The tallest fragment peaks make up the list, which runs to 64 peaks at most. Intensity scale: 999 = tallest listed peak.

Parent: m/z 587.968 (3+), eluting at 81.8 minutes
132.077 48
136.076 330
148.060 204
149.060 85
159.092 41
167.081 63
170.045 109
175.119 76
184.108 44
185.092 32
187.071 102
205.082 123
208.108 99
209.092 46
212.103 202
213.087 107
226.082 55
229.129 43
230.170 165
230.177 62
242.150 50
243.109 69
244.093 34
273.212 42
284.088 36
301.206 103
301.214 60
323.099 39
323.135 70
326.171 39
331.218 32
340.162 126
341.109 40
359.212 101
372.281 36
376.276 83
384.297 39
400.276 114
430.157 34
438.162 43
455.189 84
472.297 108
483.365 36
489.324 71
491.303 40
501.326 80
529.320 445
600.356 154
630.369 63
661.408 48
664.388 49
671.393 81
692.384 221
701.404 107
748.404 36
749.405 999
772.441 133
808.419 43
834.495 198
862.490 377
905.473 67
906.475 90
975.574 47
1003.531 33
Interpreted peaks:
136.076  imm(Y)
148.060  y1
184.108  internal-PN-CO
187.071  y2-H2O
205.082  y2
212.103  internal-PN
230.170  whole tag
242.150  internal-IQ
243.109  internal-NQ
244.093  internal-QD
273.212  a1
301.206  b1
340.162  internal-QPN
372.281  a2
400.276  b2
430.157  y4-H2O
455.189  internal-PNQD
501.326  a3
529.320  b3
664.388  a4
692.384  b4
749.405  b5
834.495  a6
862.490  b6
975.574  b7
Interpretation: (+229.16)-AVEYGLIQPNQDGE [0.99]
PTMs: a TMT 6/10/11-plex tag on the N-terminus; Formula: C74[13C]4H121N18[15N]O27; Monoisotopic mass: 1760.8784 Da; Protein: Protein unc-45 homolog A (UNC45A, Q9H3U1); Taxon: Homo sapiens; Stretches of unproven order: Q8-D12
Probably mixed in: (+229.16)-ELQASPPDLYIER, 3+, precursor 587.32. Ions: y1 175.119, b2 472.297, b3 600.356, b4 671.393, y6 808.419, y7 905.473

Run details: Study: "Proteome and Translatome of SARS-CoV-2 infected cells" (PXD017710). The sample derives from Homo sapiens. Sample conditions: run type: fraction series; material: cells; fraction: 2. The proteins had been digested by trypsin. Measured on Q Exactive HF (HCD).